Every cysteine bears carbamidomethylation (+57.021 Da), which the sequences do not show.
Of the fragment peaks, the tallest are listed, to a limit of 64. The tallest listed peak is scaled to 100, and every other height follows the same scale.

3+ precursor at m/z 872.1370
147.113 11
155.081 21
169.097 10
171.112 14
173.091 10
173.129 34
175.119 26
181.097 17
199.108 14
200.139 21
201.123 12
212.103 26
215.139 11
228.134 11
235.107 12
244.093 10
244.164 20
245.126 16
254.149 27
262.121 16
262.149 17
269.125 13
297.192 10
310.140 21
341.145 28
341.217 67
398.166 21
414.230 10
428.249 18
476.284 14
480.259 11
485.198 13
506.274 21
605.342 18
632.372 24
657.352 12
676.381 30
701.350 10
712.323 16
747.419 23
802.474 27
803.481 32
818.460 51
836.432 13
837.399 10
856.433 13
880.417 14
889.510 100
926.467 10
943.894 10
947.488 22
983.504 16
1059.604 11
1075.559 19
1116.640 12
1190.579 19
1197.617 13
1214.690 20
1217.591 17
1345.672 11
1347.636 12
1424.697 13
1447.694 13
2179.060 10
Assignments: y1 175.119; y2 262.149; y4 476.284; y6 632.372; y8 802.474; y9 889.510; y11 1059.604; y12 1116.640; b2 173.091; b9 856.433; b12 1197.617; b14(2+) 701.350; y2-NH3 245.126; b2-H2O 155.081; b3-H2O 254.149; b20-H2O(2+) 926.467; a3 244.164; internal GPG 212.103; internal GGI 228.134; internal GPGG 269.125
Leading candidate: ATVFAGATHILDFGPGGISGLGVLTSR
Probability correct: 90%
Modified residues: none
Theoretical neutral mass: 2613.3915 Da
Error: -0.9 ppm
Share of listed intensity explained: 34%
Cleavages seen: 12 of 26
Protein: Fatty acid synthase subunit beta (MMYC01_208574, A0A175W241)
Location: 504-530
Taxon: Madurella mycetomatis
Neutral mass: 2613.389 Da
Residues whose order the peaks leave open: A1-T2, V3-H9, I10-D12, F13-G14, G17-I18, G20-L21, G22-V23, L24-T25

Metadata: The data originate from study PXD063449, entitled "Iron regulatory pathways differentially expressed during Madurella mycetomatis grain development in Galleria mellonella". The sample was prepared from Madurella mycetomatis. The sample: strain: MM55; material: mycelia; treatment: iron limitation; time: 7 days; medium: iron-deplete yeast nitrogen base with glucose and glutamine, pH 6.5; extract: SDS lysate, FASP tryptic digest. Enzymatic digestion was performed using trypsin. Acquisition: HCD on Q Exactive.